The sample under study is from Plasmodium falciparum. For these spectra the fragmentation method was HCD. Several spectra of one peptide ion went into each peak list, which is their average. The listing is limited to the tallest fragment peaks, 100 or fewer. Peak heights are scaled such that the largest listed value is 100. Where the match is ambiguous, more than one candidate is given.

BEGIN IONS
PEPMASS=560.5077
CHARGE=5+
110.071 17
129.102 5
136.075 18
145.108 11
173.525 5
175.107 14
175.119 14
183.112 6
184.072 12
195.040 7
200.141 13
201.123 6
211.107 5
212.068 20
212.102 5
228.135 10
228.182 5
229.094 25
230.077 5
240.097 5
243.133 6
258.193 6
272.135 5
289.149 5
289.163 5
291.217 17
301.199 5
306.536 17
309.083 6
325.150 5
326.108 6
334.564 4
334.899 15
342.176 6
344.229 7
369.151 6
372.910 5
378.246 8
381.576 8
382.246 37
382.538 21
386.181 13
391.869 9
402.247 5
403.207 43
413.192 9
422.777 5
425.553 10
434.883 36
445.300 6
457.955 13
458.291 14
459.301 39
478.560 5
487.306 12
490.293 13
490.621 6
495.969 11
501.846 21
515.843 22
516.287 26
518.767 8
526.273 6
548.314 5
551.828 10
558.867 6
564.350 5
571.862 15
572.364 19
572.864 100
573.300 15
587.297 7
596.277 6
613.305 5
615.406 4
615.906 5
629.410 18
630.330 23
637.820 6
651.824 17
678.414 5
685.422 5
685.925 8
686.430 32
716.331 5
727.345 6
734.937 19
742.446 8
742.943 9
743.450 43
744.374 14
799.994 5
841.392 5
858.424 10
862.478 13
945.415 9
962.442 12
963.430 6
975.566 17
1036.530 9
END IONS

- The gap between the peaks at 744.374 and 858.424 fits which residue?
  A gap of 114.050 fits asparagine (N), residue mass 114.043.

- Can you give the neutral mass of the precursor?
  From (m/z − 1.00728) × 5 we get 2797.502 Da.

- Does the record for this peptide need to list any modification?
  Yep: an iTRAQ 4-plex tag on the N-terminus, an iTRAQ 4-plex tag on K1 and an iTRAQ 4-plex tag on K2.

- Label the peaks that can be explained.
  y(1) (175.119) | y(2) (289.163) | y(3) (403.207) | y(4) (516.287) | y(5) (630.330) | y(6) (744.374) | y(7) (858.424) | b(4)^2 (459.301) | b(4)^3 (306.536) | b(5)^2 (515.843) | b(5)^3 (344.229) | b(6)^2 (572.864) | b(6)^3 (382.246) | b(7)^2 (629.410) | b(8)^2 (686.430) | b(8)^3 (457.955) | b(9)^2 (743.450) | b(9)^3 (495.969) | b(10)^2 (799.994) | y(2)-NH3 (272.135) | y(3)-NH3 (386.181) | y(5)-NH3 (613.305) | y(6)-NH3 (727.345) | y(7)-NH3 (841.392) | b(6)-NH3^2 (564.350) | b(9)-NH3^2 (734.937) | int(NI-CO) (200.141) | int(NI) (228.135) | int(NN) (229.094) | int(NNI) (342.176) | cleaved tag (145.108) | b(8)^3 M+1 (458.291)

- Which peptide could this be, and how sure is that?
  1. (+144.10)-K(+144.10)K(+144.10)NNININNINNNNNNINNR	99%

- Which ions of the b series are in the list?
  b4, b5, b6, b7, b8, b9 and b10.